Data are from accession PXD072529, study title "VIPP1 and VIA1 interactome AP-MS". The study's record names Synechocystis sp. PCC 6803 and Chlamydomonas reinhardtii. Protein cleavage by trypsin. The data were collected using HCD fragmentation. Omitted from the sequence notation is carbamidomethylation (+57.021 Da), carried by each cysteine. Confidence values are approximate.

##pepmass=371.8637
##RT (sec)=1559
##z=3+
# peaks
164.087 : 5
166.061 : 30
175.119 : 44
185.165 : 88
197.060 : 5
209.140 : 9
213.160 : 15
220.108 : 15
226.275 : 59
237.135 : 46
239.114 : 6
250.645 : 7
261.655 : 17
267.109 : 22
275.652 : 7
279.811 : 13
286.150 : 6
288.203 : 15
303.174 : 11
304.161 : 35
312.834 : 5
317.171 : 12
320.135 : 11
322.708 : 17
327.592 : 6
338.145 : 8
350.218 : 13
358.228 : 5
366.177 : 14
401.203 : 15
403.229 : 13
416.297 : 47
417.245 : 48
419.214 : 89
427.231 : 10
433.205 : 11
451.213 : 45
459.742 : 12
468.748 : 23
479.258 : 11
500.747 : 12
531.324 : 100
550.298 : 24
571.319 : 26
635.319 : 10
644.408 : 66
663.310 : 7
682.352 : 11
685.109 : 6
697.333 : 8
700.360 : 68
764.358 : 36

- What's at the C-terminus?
  Arginine [R].

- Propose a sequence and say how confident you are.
  IVHEAM(+15.99)IER [99%]

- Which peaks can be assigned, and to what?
  * 175.119 = y1
* 304.161 = y2
* 417.245 = y3
* 635.319 = y5
* 764.358 = y6
* 451.213 = y7^2+
* 500.747 = y8^2+
* 213.160 = b2
* 350.218 = b3
* 479.258 = b4
* 550.298 = b5
* 275.652 = b5^2+
* 697.333 = b6
* 286.150 = y2-18
* 571.319 = y5-64
* 700.360 = y6-64
* 419.214 = y7-64^2+
* 468.748 = y8-64^2+
* 185.165 = a2
* 320.135 = int HEA-18
* 338.145 = int HEA
* 366.177 = int VHE

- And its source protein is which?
  Methionine aminopeptidase (CHLRE_06g279750v5, A8J1Z0, Chlamydomonas reinhardtii), residues 164 to 172.

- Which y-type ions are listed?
  y1, y2, y3, y5, y6, y7 and y8.

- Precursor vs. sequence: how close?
  The m/z calculates to 371.8622, so the error is +4.0 ppm.